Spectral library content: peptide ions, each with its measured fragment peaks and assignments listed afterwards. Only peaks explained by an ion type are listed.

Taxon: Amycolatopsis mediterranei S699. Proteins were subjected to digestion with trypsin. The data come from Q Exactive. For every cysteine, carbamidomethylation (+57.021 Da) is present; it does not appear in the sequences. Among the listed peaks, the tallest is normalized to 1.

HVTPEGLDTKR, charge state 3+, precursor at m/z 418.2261
<pre>
- [102.055, 0.21] (immonium E)
- [110.071, 0.79] (immonium H)
- [175.119, 0.81] (y(1))
- [202.634, 0.33] (y(3)++)
- [209.139, 0.44] (a(2))
- [237.134, 0.55] (b(2))
- [338.182, 0.76] (b(3))
- [404.261, 0.54] (y(3))
- [458.245, 0.35] (y(8)++)
- [519.288, 1.00] (y(4))
- [621.298, 0.52] (b(6))
- [689.391, 0.58] (y(6))
</pre>
How sure: confident, 99%

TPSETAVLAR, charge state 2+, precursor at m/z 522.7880
<pre>
- [74.061, 0.13] (a(1))
- [86.097, 0.10] (immonium L/I)
- [157.096, 0.08] (internal-PS-CO)
- [167.081, 0.04] (internal-PS-H2O)
- [171.113, 0.41] (a(2))
- [175.119, 0.17] (y(1))
- [185.092, 0.12] (internal-PS)
- [189.086, 0.06] (internal-SE-CO)
- [199.107, 0.28] (b(2))
- [217.082, 0.07] (internal-SE)
- [246.155, 0.07] (y(2))
- [268.128, 0.08] (b(3)-H2O)
- [286.139, 0.05] (b(3))
- [296.124, 0.07] (internal-PSE-H2O)
- [314.135, 0.07] (internal-PSE)
- [359.239, 0.13] (y(3))
- [397.168, 0.06] (b(4)-H2O)
- [415.180, 0.07] (b(4))
- [458.307, 0.19] (y(4))
- [463.260, 0.06] (y(9)-H2O++)
- [472.264, 0.34] (y(9)++)
- [513.784, 0.07] (parent-H2O++)
- [529.345, 0.25] (y(5))
- [630.392, 0.53] (y(6))
- [741.421, 0.04] (y(7)-H2O)
- [759.434, 0.35] (y(7))
- [828.453, 0.11] (y(8)-H2O)
- [846.466, 1.00] (y(8))
- [943.518, 0.07] (y(9))
</pre>
How sure: confident, 99%

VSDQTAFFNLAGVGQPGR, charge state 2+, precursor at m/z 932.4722
<pre>
- [175.120, 0.07] (y(1))
- [187.108, 0.22] (b(2))
- [230.113, 0.12] (internal-QT)
- [244.092, 0.07] (internal-DQ)
- [284.124, 0.07] (b(3)-H2O)
- [312.165, 0.08] (y(3)-NH3)
- [329.192, 1.00] (y(3))
- [331.125, 0.20] (internal-SDQ)
- [514.275, 0.72] (y(5))
- [531.244, 0.09] (b(5))
- [584.256, 0.09] (b(6)-H2O)
- [602.280, 0.09] (b(6))
- [670.361, 0.49] (y(7))
- [741.405, 0.64] (y(8))
- [854.472, 0.13] (y(9))
- [968.527, 0.50] (y(10))
- [1115.602, 0.65] (y(11))
- [1116.600, 0.85] (y(11) isotope)
- [1262.666, 0.45] (y(12))
- [1333.686, 0.24] (y(13))
</pre>
How sure: confident, 99%